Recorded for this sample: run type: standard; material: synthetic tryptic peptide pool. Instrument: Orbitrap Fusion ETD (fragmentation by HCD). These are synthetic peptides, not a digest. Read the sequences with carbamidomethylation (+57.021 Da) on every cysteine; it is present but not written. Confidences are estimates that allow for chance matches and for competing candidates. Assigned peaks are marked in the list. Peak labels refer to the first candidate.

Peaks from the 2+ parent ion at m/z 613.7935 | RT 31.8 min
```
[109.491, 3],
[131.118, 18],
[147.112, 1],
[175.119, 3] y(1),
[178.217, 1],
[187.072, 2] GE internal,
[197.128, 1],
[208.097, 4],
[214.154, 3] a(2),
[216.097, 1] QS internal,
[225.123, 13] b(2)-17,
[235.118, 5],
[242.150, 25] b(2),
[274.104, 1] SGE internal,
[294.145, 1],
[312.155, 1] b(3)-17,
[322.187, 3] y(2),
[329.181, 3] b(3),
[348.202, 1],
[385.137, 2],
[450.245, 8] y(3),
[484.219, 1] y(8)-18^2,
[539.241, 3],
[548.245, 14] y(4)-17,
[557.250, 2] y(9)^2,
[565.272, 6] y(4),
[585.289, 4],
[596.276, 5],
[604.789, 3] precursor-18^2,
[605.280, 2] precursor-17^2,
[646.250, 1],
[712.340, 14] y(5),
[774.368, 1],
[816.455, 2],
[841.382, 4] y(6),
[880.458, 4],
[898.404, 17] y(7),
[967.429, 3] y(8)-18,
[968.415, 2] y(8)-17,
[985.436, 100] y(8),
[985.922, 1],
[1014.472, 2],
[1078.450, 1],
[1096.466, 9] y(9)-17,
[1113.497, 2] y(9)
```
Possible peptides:
#1 LQSGEFDQFR [99%]
Calculated monoisotopic mass: 1225.5728 Da
Error: -0.2 ppm
Intensity explained: 80%
Observed mass: 1225.572 Da
Specificity: one end was not made by the enzyme